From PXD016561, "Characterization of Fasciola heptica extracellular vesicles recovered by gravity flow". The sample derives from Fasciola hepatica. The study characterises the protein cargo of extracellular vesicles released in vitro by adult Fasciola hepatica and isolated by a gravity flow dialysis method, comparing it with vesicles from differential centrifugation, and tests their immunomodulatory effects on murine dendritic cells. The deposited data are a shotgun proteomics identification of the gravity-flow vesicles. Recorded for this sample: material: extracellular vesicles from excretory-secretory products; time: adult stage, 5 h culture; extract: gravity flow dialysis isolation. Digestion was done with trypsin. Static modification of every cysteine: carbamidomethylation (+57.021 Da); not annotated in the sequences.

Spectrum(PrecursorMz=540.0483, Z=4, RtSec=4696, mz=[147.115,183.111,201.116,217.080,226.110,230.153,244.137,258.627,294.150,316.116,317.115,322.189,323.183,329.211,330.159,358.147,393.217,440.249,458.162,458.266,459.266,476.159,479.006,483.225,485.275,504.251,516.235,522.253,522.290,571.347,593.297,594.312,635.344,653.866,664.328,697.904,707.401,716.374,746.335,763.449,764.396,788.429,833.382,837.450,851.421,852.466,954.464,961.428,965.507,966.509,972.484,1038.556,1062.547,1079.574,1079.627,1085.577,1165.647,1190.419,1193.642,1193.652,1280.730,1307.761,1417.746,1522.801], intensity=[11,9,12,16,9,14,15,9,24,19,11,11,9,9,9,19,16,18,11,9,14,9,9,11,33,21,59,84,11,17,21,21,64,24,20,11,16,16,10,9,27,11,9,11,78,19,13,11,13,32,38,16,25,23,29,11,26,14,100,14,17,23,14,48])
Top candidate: LDKQPNRDLIISEIEVM(ox)K
Confidence in the match: 0.90
Elemental formula: C93H161N25O31S
Cleavages seen: 11 of 17
Protein: non-specific serine/threonine protein kinase (D915_006992, A0A4E0R5J1)
Precursor neutral mass: 2156.164 Da
Ion assignments: 522.25: y4, 851.42: y7, 635.34: y5, 1522.80: b13, 485.28: b4, 764.40: y6, 294.15: y2, 653.87: b11++, 504.25: y4-H2O, 852.47: b7, 571.35: y5-CH4SO, 393.22: y3, 1193.65: b10, 147.12: y1, 788.43: y13++